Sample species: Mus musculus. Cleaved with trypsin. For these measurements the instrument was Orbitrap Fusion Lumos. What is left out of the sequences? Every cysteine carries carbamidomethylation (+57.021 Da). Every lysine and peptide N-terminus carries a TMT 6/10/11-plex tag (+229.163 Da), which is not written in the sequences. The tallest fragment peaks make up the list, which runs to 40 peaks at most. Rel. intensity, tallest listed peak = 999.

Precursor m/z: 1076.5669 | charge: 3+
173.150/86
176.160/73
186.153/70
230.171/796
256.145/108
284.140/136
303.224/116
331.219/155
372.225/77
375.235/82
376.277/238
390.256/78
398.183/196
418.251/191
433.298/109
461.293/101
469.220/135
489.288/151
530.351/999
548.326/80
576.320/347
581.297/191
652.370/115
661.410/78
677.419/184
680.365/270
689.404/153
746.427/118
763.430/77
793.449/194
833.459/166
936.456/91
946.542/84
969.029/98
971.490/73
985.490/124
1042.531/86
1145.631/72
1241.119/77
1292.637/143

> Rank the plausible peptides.
- TSASIGSLCADARMYGVLPWNAFPGK (confidence 99%)

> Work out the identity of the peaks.
230.171 (intact tag), 256.145 (int. PW-CO), 284.140 (int. PW), 303.224 (a1+), 331.219 (b1+), 376.277 (y1+), 390.256 (a2+), 398.183 (int. PWN), 418.251 (b2+), 433.298 (y2+), 461.293 (a3+), 469.220 (int. PWNA), 489.288 (b3+), 530.351 (y3+), 548.326 (a4+), 576.320 (b4+), 661.410 (a5+), 677.419 (y4+), 689.404 (b5+), 746.427 (b6+), 833.459 (b7+), 946.542 (b8+), 985.490 (b17++), 1145.631 (y8+), 1292.637 (b11+)

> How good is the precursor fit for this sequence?
Referenced to the computed m/z of 1076.5630, the error is +3.6 ppm.

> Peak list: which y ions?
y1, y2, y3, y4 and y8.